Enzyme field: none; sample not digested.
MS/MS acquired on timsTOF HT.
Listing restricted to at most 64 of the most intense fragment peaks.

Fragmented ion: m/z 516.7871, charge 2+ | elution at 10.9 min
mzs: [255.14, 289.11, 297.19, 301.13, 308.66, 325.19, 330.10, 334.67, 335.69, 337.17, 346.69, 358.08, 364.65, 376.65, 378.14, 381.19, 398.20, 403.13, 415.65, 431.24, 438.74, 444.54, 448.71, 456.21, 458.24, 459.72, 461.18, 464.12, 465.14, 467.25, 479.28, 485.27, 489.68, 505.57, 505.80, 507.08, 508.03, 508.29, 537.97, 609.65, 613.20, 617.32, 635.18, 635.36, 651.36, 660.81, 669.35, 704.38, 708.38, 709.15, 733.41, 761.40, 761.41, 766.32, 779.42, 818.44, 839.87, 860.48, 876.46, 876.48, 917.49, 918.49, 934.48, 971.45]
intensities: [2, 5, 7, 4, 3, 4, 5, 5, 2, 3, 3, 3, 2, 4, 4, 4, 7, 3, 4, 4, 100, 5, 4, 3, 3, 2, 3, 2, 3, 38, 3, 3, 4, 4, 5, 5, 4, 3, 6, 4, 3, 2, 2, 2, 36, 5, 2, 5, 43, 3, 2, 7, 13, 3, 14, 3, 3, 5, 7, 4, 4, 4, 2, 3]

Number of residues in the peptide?
Its length is 12 residues.

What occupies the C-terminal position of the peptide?
P = proline.

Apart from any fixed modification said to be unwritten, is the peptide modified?
No, nothing to report.

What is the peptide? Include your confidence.
VGPAGPRGPAGP - near certain

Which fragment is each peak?
438.74 -> y10++, 708.38 -> y8, 467.25 -> y11++, 651.36 -> y7, 779.42 -> y9, 297.19 -> a4, 876.46 -> y10, 398.20 -> y5, 860.48 -> b10, 918.49 -> b11 isotope, 917.49 -> b11, 325.19 -> b4, 635.36 -> b7

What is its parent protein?
Collagen alpha-2(I) chain (Col1a2, Q01149), residues 1053 to 1064.

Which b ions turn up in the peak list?
b4, b7, b10 and b11.

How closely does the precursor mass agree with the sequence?
A theoretical m/z of 516.7829 puts the error at +8.1 ppm.